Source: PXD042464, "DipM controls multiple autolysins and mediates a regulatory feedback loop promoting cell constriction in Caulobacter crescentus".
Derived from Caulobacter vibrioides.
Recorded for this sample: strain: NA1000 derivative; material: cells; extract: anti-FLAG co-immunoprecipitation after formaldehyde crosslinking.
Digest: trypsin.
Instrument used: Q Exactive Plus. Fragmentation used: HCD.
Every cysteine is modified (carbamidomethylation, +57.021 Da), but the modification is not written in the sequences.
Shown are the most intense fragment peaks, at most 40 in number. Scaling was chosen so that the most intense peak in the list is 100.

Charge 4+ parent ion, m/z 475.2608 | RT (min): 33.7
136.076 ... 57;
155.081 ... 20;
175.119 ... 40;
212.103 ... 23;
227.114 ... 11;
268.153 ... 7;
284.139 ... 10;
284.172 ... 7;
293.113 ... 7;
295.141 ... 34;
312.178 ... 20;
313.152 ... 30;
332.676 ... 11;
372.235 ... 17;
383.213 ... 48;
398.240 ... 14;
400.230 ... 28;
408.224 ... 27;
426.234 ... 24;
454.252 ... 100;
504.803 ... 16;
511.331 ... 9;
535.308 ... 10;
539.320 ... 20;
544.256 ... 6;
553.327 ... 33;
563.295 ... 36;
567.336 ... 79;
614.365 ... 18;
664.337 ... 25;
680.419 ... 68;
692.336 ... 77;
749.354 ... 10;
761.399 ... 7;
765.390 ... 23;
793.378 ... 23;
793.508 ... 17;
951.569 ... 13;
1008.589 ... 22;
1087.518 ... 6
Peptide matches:
  SRGVYETPGGTILLAAHR, 99%
Molecular formula: C83H136N26O25; Share of listed intensity explained: 85%; Cleavages seen: 13 of 17; Source protein: Argininosuccinate synthase (argG, B8GXL9); Position in protein: 276-293; Organism: Caulobacter vibrioides
Fragment assignments:
- immonium Y, 136.076
- internal PG, 155.081
- y1, 175.119
- internal PGG, 212.103
- b2-NH3, 227.114
- b3-NH3, 284.139
- y5++, 284.172
- internal YE, 293.113
- y2, 312.178
- internal TPGG, 313.152
- a4, 372.235
- y3, 383.213
- b4, 400.230
- internal PGGTI, 426.234
- y4, 454.252
- y10++, 504.803
- internal PGGTIL, 539.320
- y11++, 553.327
- b5, 563.295
- y5, 567.336
- a6, 664.337
- y6, 680.419
- b6, 692.336
- a7, 765.390
- b7, 793.378
- y7, 793.508
- y9, 951.569
- y10, 1008.589
- b11-H2O, 1087.518